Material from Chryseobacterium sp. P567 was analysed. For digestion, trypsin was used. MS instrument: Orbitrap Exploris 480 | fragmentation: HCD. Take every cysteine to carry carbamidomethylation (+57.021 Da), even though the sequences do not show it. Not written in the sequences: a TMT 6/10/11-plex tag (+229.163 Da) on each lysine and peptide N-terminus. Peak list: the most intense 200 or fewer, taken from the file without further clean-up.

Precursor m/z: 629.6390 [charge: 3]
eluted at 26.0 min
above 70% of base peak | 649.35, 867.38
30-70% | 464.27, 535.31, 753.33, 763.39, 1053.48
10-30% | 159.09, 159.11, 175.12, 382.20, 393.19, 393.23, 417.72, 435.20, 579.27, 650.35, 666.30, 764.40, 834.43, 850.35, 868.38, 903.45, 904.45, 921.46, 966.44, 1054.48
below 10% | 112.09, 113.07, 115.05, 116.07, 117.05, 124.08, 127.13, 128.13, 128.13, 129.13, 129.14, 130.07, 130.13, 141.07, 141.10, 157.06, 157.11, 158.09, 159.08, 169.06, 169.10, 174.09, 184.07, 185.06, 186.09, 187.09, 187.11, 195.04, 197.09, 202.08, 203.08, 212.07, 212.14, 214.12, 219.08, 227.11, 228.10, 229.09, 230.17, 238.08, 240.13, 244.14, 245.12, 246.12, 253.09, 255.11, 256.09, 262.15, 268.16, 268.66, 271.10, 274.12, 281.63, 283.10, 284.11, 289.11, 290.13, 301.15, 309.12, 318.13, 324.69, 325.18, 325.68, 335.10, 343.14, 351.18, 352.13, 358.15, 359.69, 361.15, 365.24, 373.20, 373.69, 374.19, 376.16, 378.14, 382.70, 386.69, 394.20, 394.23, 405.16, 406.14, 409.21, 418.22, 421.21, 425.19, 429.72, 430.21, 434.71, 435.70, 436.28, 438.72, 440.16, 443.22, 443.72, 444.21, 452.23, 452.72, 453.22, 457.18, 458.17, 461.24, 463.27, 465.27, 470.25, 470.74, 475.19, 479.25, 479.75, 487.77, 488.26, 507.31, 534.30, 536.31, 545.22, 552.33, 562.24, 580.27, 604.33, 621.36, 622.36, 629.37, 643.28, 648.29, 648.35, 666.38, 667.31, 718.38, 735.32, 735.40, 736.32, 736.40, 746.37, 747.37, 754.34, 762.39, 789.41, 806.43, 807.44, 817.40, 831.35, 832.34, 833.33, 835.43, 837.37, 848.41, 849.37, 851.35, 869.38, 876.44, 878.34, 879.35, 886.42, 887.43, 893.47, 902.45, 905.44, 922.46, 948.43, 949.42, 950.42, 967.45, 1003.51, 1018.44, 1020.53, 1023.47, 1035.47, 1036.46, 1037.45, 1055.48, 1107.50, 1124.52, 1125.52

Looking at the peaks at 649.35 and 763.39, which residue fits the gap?
The two peaks differ by 114.04; this matches asparagine (N), residue mass 114.04.

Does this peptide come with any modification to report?
No, there is none to report.

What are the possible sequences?
YAANNASVNSSWMSR (near certain, 99%)

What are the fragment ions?
175.12 y1, 262.15 y2, 393.19 y3, 579.27 y4, 666.30 y5, 753.33 y6, 867.38 y7, 966.44 y8, 1053.48 y9, 1124.52 y10, 393.23 b1, 464.27 b2, 535.31 b3, 649.35 b4, 763.39 b5, 834.43 b6, 921.46 b7, 1020.53 b8, 157.11 y1-H2O, 158.09 y1-NH3, 244.14 y2-H2O, 245.12 y2-NH3, 376.16 y3-NH3, 562.24 y4-NH3, 281.63 y4-NH3(2+), 648.29 y5-H2O, 735.32 y6-H2O, 736.32 y6-NH3, 849.37 y7-H2O, 850.35 y7-NH3, 425.19 y7-H2O(2+), 948.43 y8-H2O, 949.42 y8-NH3, 1035.47 y9-H2O, 1036.46 y9-NH3, 746.37 b5-NH3, 817.40 b6-NH3, 903.45 b7-H2O, 1003.51 b8-NH3, 365.24 a1, 436.28 a2, 507.31 a3, 621.36 a4, 735.40 a5, 806.43 a6, 893.47 a7, 141.07 internal AS-H2O, 159.08 internal AS, 159.11 internal SV-CO, 169.10 internal SV-H2O, 186.09 internal AN, 187.11 internal SV, 214.12 internal VN, 219.08 internal MS, 229.09 internal NN, 246.12 internal SW-CO, 271.10 internal NSS-H2O, 274.12 internal SW, 289.11 internal NSS, 290.13 internal WM-CO, 301.15 internal SVN, 318.13 internal WM, 343.14 internal SSW-H2O, 361.15 internal SSW, 405.16 internal SWM, 475.19 internal NSSW, 112.09 immonium R-NH3, 159.09 immonium W, 230.17 intact tag, 127.13 reporter, 128.13 reporter, 128.13 reporter, 129.13 reporter, 129.14 reporter, 130.13 reporter, 394.20 y3+i, 394.23 b1+i, 465.27 b2+i, 536.31 b3+i, 580.27 y4+i, 622.36 a4+i, 650.35 b4+i, 667.31 y5+i, 736.40 a5+i, 747.37 b5-NH3+i, 754.34 y6+i, 764.40 b5+i, 807.44 a6+i, 835.43 b6+i, 851.35 y7-NH3+i, 868.38 y7+i, 869.38 y7+2i, 922.46 b7+i, 950.42 y8-NH3+i, 967.45 y8+i, 1037.45 y9-NH3+i, 1054.48 y9+i, 1055.48 y9+2i, 1125.52 y10+i